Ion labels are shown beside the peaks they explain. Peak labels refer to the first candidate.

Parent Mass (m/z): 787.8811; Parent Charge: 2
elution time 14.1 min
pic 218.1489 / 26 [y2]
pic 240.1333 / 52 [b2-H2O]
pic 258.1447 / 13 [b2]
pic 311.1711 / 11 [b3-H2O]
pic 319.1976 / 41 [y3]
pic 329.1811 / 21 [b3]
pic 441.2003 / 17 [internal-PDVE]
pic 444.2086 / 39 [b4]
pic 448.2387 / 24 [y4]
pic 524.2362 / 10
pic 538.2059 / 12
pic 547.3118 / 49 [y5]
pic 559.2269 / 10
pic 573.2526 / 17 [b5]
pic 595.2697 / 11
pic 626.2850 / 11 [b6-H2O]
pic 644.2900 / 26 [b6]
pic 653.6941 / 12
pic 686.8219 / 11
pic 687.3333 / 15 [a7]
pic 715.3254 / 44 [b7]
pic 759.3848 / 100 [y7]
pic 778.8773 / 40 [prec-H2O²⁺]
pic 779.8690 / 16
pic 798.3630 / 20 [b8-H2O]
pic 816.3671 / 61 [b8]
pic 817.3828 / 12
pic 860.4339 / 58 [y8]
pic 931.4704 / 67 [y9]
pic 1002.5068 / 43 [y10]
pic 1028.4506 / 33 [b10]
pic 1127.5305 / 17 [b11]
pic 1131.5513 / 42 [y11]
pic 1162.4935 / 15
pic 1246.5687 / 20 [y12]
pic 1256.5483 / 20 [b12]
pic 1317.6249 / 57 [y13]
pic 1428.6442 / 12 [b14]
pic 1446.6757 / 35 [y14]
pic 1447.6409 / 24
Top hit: KEADEAATPDVETAK, 0.99
Mods: none
Molecular formula: C65H107N17O28
Matched intensity: 89%
Bond coverage: 13 of 14
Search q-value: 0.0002
Precursor neutral mass: 1573.748 Da
Residues whose order the peaks leave open: P9-D10

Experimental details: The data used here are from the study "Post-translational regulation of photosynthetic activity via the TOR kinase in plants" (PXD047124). Biological source: Nicotiana benthamiana. Conditions of this sample: material: leaf; treatment: AZD-8055 (TOR inhibitor); dose: 10 µM. The proteins had been digested by trypsin. How were the spectra acquired? On Q Exactive, using HCD.